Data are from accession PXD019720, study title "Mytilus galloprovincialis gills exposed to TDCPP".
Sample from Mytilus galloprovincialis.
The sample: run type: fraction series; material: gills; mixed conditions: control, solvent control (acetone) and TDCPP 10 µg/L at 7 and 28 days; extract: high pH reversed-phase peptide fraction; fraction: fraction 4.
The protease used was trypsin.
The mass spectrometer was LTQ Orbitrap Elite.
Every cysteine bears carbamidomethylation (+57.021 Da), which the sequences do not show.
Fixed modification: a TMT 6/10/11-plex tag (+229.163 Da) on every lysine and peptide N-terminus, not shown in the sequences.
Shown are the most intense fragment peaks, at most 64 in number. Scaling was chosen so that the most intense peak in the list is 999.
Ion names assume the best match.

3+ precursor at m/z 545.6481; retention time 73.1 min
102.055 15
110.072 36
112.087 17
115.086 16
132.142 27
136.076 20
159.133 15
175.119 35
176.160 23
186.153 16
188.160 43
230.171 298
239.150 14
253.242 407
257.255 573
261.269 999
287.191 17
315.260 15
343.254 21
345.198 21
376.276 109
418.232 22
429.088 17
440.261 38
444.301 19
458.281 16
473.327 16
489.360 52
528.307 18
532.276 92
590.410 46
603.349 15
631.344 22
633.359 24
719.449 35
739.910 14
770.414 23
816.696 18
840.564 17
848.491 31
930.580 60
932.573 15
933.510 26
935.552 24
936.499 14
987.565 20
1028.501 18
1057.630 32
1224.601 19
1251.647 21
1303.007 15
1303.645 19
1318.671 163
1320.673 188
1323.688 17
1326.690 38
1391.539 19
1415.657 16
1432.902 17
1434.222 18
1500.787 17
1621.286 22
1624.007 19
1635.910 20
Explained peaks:
- 376.276: y1 +K
- 489.360: y2 +I
- 590.410: y3 +T
- 719.449: y4 +E
- 848.491: y5 +E
- 287.191: b1 +G
- 418.232: b2 +M
- 532.276: b3 +N
- 631.344: b4 +V
- 987.565: y6-17
- 770.414: b5-17
- 1028.501: b7-17
- 603.349: a4
- 102.055: imm. E
- 112.087: imm. R-17
- 230.171: tag ion
Top hit: GMNVREETIK [90%]
Formula: C64[13C]8H125N17[15N]2O21S | Monoisotopic mass: 1633.9227 Da | Mass error: -0.2 ppm | Explained intensity: 20% | Protein: Apextrin C-terminal domain-containing protein (AM593_08842, A0A3L5TSM3)